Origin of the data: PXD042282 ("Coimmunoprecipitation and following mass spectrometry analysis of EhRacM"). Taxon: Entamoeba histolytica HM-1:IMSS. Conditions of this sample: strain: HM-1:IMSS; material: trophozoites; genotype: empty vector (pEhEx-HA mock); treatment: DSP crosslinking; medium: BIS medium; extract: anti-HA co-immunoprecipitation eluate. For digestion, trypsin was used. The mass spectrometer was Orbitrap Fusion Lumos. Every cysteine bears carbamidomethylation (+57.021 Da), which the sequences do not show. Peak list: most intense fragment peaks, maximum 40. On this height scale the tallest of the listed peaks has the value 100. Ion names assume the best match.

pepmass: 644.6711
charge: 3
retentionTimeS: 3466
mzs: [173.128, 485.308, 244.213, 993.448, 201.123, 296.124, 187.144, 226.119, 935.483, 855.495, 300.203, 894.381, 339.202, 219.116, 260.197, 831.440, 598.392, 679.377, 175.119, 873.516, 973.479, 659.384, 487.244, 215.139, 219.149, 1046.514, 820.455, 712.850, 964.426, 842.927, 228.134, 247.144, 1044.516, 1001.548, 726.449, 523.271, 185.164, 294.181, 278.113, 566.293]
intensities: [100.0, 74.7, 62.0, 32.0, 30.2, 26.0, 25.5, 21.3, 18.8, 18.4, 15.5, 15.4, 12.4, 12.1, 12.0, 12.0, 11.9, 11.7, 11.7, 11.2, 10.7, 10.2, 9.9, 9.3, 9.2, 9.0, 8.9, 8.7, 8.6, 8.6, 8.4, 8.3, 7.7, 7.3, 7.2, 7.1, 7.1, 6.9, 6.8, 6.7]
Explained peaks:
a2 173.128
y4 485.308
b2 201.123
y7 855.495
int QIP 339.202
y2 260.197
y5 598.392
b8 964.426
y6 726.449
Possible sequences:
- SLEEM[+15.9949]KETIEQIPQLK (probable)
Chemical formula: C83H142N20O30S
Calculated monoisotopic mass: 1930.9921 Da
Mass error: -0.3 ppm
Share of listed intensity explained: 39%
Stretches of unproven order: S1-L2, E3-T8, P13-Q14, L15-K16